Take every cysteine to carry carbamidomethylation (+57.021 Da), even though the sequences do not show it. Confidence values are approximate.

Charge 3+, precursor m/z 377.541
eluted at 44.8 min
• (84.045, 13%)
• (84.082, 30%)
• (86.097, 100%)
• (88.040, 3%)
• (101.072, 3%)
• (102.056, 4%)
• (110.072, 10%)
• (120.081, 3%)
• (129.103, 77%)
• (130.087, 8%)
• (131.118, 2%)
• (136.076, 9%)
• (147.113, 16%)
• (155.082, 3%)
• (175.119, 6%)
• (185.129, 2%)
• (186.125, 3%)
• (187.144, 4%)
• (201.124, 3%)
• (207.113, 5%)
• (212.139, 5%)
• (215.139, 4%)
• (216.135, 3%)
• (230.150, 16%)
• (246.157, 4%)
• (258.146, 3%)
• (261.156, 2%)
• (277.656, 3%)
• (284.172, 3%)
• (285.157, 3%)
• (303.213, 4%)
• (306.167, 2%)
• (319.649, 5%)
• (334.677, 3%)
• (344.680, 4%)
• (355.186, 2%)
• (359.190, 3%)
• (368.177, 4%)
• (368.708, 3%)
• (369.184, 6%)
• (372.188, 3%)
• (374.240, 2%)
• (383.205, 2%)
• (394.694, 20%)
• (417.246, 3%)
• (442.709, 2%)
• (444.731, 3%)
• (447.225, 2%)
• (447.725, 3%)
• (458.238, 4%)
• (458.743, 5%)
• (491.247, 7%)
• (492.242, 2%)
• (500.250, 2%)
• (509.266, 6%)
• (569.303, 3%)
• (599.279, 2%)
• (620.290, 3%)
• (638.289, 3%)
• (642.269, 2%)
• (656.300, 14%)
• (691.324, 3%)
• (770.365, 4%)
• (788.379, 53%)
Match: ITKPAETQDK, 99%
Molecular formula: C48H83N13O18
Calculated mass: 1129.5979 Da
Bond coverage: 7 of 9
From protein: 5'-3' exoribonuclease 1 (XRN1, P22147)
Taxon: Saccharomyces cerevisiae
Precursor neutral mass: 1129.601 Da
Residues the ladder does not order: T7-D9
Matched peaks:
• (84.045, 13%) (Imm-E-H2O)
• (84.082, 30%) (Imm-K-NH3)
• (86.097, 100%) (Imm-L/I)
• (88.040, 3%) (Imm-D)
• (101.072, 3%) (Imm-Q)
• (102.056, 4%) (Imm-E)
• (110.072, 10%) (unassigned)
• (120.081, 3%) (unassigned)
• (129.103, 77%) (y_1-H2O)
• (130.087, 8%) (y_1-NH3)
• (131.118, 2%) (unassigned)
• (136.076, 9%) (unassigned)
• (147.113, 16%) (y_1)
• (155.082, 3%) (unassigned)
• (175.119, 6%) (unassigned)
• (185.129, 2%) (unassigned)
• (186.125, 3%) (unassigned)
• (187.144, 4%) (a_2)
• (201.124, 3%) (unassigned)
• (207.113, 5%) (unassigned)
• (212.139, 5%) (int TK-H2O)
• (215.139, 4%) (b_2)
• (216.135, 3%) (unassigned)
• (230.150, 16%) (int TK)
• (246.157, 4%) (unassigned)
• (258.146, 3%) (unassigned)
• (261.156, 2%) (unassigned)
• (277.656, 3%) (unassigned)
• (284.172, 3%) (unassigned)
• (285.157, 3%) (unassigned)
• (303.213, 4%) (unassigned)
• (306.167, 2%) (unassigned)
• (319.649, 5%) (unassigned)
• (334.677, 3%) (unassigned)
• (344.680, 4%) (unassigned)
• (355.186, 2%) (unassigned)
• (359.190, 3%) (unassigned)
• (368.177, 4%) (unassigned)
• (368.708, 3%) (unassigned)
• (369.184, 6%) (unassigned)
• (372.188, 3%) (y_3-H2O)
• (374.240, 2%) (unassigned)
• (383.205, 2%) (unassigned)
• (394.694, 20%) (y_7++)
• (417.246, 3%) (unassigned)
• (442.709, 2%) (unassigned)
• (444.731, 3%) (unassigned)
• (447.225, 2%) (unassigned)
• (447.725, 3%) (unassigned)
• (458.238, 4%) (unassigned)
• (458.743, 5%) (y_8++)
• (491.247, 7%) (y_4)
• (492.242, 2%) (unassigned)
• (500.250, 2%) (unassigned)
• (509.266, 6%) (y_9++)
• (569.303, 3%) (unassigned)
• (599.279, 2%) (unassigned)
• (620.290, 3%) (y_5)
• (638.289, 3%) (unassigned)
• (642.269, 2%) (int PAETQD)
• (656.300, 14%) (unassigned)
• (691.324, 3%) (y_6)
• (770.365, 4%) (y_7-H2O)
• (788.379, 53%) (y_7)

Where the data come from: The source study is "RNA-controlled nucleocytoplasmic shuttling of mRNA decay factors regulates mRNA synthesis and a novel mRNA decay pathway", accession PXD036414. Organism of origin: Saccharomyces cerevisiae. Conditions of this sample: treatment: anti-FLAG pull-down (bait Xrn1-FLAG); extract: SDS-PAGE in-gel tryptic digest. The protein sample was treated with trypsin for digestion. The instrument in this experiment was Q Exactive; ions were fragmented by HCD.